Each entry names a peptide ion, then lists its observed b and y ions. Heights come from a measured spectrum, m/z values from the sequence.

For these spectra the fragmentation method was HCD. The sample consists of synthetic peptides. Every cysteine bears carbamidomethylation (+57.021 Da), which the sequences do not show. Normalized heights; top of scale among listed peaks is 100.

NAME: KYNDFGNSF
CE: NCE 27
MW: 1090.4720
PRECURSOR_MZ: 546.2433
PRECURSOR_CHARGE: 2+
# m/z	intensité	attribution
166.09	100	y1+
253.12	70	y2+
292.17	9	b2+
363.17	3	b6++
367.16	3	y3+
406.21	7	b3+
420.19	3	b7++
424.18	3	y4+
463.70	34	b8++
521.24	28	b4+
571.25	4	y5+
668.30	31	b5+
686.28	1	y6+
725.33	30	b6+
839.37	63	b7+
926.40	49	b8+

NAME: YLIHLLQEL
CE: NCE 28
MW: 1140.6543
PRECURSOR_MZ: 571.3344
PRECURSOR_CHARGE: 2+
# m/z	intensité	attribution
132.10	66	y1+
261.14	19	y2+
277.15	31	b2+
320.69	2	b5++
377.24	5	b6++
389.20	10	y3+
390.24	2	b3+
433.26	1	y7++
441.27	27	b7++
502.29	3	y4+
505.79	19	b8++
527.30	32	b4+
615.37	2	y5+
640.38	73	b5+
752.43	9	y6+
753.47	96	b6+
865.51	26	y7+
881.52	100	b7+
978.60	5	y8+
1010.57	81	b8+

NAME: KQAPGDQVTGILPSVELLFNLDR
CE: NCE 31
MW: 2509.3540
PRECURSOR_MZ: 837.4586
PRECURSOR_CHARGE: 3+
# m/z	intensité	attribution
175.12	13	y1+
290.15	6	y2+
328.20	14	b3+
403.23	4	y3+
412.72	2	b8++
463.24	4	b9++
491.75	10	b10++
517.27	19	y4+
548.29	23	b11++
597.30	5	b6+
604.84	11	b12++
651.86	41	y11++
653.36	4	b13++
664.34	42	y5+
708.40	10	y12++
725.36	6	b7+
777.43	30	y6+
810.93	5	b16++
824.43	8	b8+
867.48	4	b17++
890.51	22	y7+
925.47	5	b9+
982.50	31	b10+
1019.55	27	y8+
1095.58	39	b11+
1118.62	9	y9+
1191.64	4	y22++
1205.65	15	y10+
1208.66	43	b12+
1302.71	100	y11+
1305.72	2	b13+
1415.79	7	y12+

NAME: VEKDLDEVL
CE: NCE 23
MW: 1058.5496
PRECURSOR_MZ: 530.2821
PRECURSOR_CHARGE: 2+
# m/z	intensité	attribution
132.10	52	y1+
229.12	12	b2+
231.17	21	y2+
350.68	3	b6++
357.21	1	b3+
415.20	28	b7++
464.73	30	b8++
472.24	3	b4+
585.32	6	b5+
700.35	23	b6+
829.39	100	b7+
831.45	17	y7+
928.46	66	b8+
960.49	7	y8+

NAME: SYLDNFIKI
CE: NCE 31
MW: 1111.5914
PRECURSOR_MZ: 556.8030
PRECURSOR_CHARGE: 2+
# m/z	intensité	attribution
132.10	6	y1+
251.10	56	b2+
260.20	61	y2+
364.19	5	b3+
373.28	15	y3+
479.21	2	b4+
520.35	7	y4+
593.26	1	b5+
634.39	18	y5+
740.33	7	b6+
749.42	49	y6+
862.50	100	y7+
1025.57	3	y8+

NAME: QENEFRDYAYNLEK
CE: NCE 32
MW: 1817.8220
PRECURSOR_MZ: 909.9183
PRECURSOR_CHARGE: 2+
# m/z	intensité	attribution
147.11	86	y1+
258.11	22	b2+
276.16	86	y2+
372.15	5	b3+
389.24	61	y3+
501.19	5	b4+
503.28	51	y4+
541.73	12	b8++
577.25	49	b9++
658.78	22	b10++
659.82	8	y10++
666.35	30	y5+
715.80	52	b11++
737.38	8	y6+
772.34	16	b12++
781.37	29	y12++
804.36	11	b6+
836.87	16	b13++
845.89	12	y13++
900.45	20	y7+
919.39	41	b7+
1015.47	10	y8+
1082.45	22	b8+
1153.49	85	b9+
1171.57	9	y9+
1316.55	84	b10+
1318.64	17	y10+
1430.60	100	b11+
1447.69	4	y11+
1543.68	32	b12+
1561.73	11	y12+
1672.72	50	b13+
1690.77	15	y13+

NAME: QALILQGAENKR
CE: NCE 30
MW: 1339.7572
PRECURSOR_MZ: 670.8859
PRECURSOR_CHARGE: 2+
# m/z	intensité	attribution
175.12	11	y1+
200.10	25	b2+
303.21	1	y2+
313.19	53	b3+
401.71	4	y7++
417.26	5	y3+
426.27	21	b4+
458.25	12	y8++
514.80	10	y9++
539.36	5	b5+
546.30	5	y4+
571.34	22	y10++
606.86	8	y11++
617.34	7	y5+
674.36	61	y6+
802.42	65	y7+
915.50	100	y8+
1028.58	44	y9+
1141.67	23	y10+

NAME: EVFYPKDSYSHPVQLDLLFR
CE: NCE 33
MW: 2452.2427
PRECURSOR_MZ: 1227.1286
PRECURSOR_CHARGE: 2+
# m/z	intensité	attribution
175.12	12	y1+
229.12	36	b2+
322.19	5	y2+
376.19	36	b3+
435.27	5	y3+
539.25	2	b4+
548.36	42	y4+
663.38	8	y5+
776.47	6	y6+
787.92	6	y13++
845.43	6	y14++
879.42	8	b7+
904.53	9	y7+
909.48	2	y15++
958.01	100	y16++
966.46	2	b8+
1003.59	3	y8+
1039.54	20	y17++
1100.65	99	y9+
1113.07	10	y18++
1162.61	6	y19++
1237.71	21	y10+
1324.74	22	y11+
1353.61	10	b11+
1487.80	8	y12+
1574.83	10	y13+
1689.86	7	y14+
1817.95	2	y15+
1915.01	7	y16+

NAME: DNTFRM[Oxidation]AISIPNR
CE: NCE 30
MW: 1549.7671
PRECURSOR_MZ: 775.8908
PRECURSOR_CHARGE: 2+
# m/z	intensité	attribution
175.12	28	y1+
230.08	4	b2+
331.12	3	b3+
386.21	38	y3+
499.30	7	y4+
586.33	15	y5+
634.29	10	b5+
661.36	3	y11++
718.38	100	y12++
770.45	15	y7+
917.49	10	y8+
1073.59	5	y9+
1165.57	21	b10+

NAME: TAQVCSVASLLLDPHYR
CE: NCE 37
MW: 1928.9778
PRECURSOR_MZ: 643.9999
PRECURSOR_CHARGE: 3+
# m/z	intensité	attribution
173.09	10	b2+
175.12	7	y1+
238.12	3	y3++
286.65	7	y4++
301.15	11	b3+
338.18	5	y2+
344.16	1	y5++
400.22	3	b4+
400.71	1	y6++
457.25	1	y7++
475.24	3	y3+
560.25	1	b5+
572.29	100	y4+
592.82	1	y10++
647.28	1	b6+
687.32	10	y5+
746.35	1	b7+
800.40	13	y6+
817.39	1	b8+
913.49	12	y7+
1026.57	3	y8+
1113.61	7	y9+
1184.64	8	y10+
1283.71	2	y11+
1370.74	2	y12+
1530.77	1	y13+

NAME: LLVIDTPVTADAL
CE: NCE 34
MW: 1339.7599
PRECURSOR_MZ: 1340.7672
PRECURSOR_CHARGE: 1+
# m/z	intensité	attribution
132.10	1	y1+
203.14	2	y2+
227.18	100	b2+
318.17	6	y3+
326.24	80	b3+
389.20	1	y4+
439.33	8	b4+
490.25	11	y5+
554.35	7	b5+
589.32	1	y6+
655.40	10	b6+
686.37	26	y7+
752.46	4	b7+
787.42	3	y8+
851.52	2	b8+
952.57	1	b9+

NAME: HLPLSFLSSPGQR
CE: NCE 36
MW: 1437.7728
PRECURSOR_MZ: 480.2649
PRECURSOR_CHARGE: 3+
# m/z	intensité	attribution
175.12	21	y1+
229.13	25	y4++
251.15	76	b2+
272.65	2	y5++
303.18	3	y2+
348.20	2	b6++
360.20	19	y3+
457.25	74	y4+
461.29	10	b4+
544.28	31	y5+
548.32	19	b5+
631.32	100	y6+
651.36	1	y12++
695.39	29	b6+
744.40	16	y7+
808.47	2	b7+
891.47	2	y8+
978.50	1	y9+

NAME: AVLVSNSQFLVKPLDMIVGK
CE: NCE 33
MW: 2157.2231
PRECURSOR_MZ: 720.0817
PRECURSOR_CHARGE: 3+
# m/z	intensité	attribution
147.11	10	y1+
171.11	75	b2+
204.13	36	y2+
284.20	64	b3+
303.20	29	y3+
383.27	8	b4+
416.29	8	y4+
547.33	13	y5+
680.41	9	y12++
744.44	10	y13++
787.95	9	y14++
844.97	13	y15++
872.49	49	y8+
888.49	100	y16++
938.02	45	y17++
994.57	31	y18++
1000.59	27	y9+
1099.65	18	y10+
1212.74	11	y11+
1359.81	8	y12+

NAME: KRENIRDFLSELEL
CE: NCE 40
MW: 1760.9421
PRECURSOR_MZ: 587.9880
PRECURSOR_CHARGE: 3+
# m/z	intensité	attribution
132.10	29	y1+
261.14	2	y2+
285.20	2	b2+
399.24	3	b6++
414.25	1	b3+
456.75	22	b7++
528.29	1	b4+
530.29	5	b8++
586.83	8	b9++
630.35	11	b10++
641.37	1	b5+
694.87	100	b11++
703.39	1	y6+
751.41	14	b12++
815.93	18	b13++